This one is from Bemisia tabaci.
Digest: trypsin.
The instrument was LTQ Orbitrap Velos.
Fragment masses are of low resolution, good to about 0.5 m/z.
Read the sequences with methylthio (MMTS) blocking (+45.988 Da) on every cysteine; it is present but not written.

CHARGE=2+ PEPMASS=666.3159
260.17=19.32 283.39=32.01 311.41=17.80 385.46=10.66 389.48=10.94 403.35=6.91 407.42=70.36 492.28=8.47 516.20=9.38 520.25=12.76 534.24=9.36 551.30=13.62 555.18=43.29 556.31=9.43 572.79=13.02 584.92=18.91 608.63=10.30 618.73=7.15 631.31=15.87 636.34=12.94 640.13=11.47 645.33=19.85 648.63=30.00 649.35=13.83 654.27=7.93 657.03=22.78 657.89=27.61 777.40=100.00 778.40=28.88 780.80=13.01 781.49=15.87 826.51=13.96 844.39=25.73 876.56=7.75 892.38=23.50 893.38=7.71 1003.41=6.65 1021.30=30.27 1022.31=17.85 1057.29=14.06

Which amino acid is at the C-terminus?
That is lysine (K).

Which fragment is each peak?
y4 at 551.30; y6 +PE at 777.40; y6²⁺ at 389.48; y7 +D at 892.38; y8 +E at 1021.30; y9²⁺ +F at 584.92; b4 at 555.18; b6 +PE at 781.49; b8 +FE at 1057.29; y4-NH3 at 534.24; y8-H2O at 1003.41; a2 at 283.39; b4+i at 556.31; y6+i at 778.40; y7+i at 893.38; y8+i at 1022.31

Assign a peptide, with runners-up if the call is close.
YFEDPEFEKK
How sure: fairly high, 90%

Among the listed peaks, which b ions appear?
b4, b6 and b8.

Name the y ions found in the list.
y4, y6, y7, y8 and y9.